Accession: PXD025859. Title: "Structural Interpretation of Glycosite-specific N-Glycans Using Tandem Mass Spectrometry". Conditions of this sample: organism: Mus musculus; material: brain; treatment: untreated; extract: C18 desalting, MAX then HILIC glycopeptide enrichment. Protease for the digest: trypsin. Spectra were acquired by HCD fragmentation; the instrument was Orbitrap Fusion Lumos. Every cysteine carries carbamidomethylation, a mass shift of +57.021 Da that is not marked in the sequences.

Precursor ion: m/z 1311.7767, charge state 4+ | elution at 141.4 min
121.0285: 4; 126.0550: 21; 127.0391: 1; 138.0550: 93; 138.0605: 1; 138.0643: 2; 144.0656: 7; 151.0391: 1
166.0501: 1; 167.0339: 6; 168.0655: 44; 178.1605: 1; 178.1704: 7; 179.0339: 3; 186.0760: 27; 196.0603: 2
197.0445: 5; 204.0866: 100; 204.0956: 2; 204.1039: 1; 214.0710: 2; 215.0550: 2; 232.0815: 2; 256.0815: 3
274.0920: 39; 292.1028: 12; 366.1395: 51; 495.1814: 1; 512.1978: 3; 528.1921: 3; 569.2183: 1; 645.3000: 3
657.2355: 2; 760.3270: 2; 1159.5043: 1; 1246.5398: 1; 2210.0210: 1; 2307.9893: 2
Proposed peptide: no reliable match